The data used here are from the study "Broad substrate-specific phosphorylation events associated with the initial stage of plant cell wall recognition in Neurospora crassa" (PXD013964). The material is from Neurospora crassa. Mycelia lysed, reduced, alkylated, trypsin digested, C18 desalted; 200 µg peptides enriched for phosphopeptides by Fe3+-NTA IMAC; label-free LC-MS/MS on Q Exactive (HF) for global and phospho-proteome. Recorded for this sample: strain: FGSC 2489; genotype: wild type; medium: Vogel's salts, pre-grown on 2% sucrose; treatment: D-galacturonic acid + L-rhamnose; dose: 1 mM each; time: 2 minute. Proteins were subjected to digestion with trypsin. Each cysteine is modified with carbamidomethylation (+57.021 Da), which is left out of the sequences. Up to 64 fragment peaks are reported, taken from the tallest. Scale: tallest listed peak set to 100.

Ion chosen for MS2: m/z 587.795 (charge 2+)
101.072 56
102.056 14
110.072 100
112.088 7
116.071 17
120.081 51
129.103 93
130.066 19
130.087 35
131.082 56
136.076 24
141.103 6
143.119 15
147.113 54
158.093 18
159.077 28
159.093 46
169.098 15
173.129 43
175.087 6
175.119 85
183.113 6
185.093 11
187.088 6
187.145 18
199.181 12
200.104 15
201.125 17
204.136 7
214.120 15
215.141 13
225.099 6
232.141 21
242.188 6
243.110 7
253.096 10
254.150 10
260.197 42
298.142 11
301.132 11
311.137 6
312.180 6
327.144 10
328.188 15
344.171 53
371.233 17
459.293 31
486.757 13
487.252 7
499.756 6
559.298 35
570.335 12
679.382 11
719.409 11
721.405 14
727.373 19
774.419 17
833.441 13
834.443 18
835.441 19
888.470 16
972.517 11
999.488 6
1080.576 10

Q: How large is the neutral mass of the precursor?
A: In daltons, 1173.575, from (m/z − 1.00728) × 2.

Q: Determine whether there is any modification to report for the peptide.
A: No modifications to list.

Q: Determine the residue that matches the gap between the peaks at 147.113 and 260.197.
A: Gap of 113.084 observed, consistent with residue mass 113.084 for leucine or isoleucine (L/I).

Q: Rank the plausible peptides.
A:
- SAQNWEAQLK	confident, 99%

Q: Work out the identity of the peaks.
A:
101.072	immonium Q
102.056	immonium E
129.103	y1-H2O
130.087	y1-NH3
131.082	a2
147.113	y1
159.077	b2
159.093	immonium W
242.188	y2-H2O
260.197	y2
371.233	y3-NH3
459.293	y4
499.756	y8-H2O++
774.419	y6
888.470	y7
999.488	y8-NH3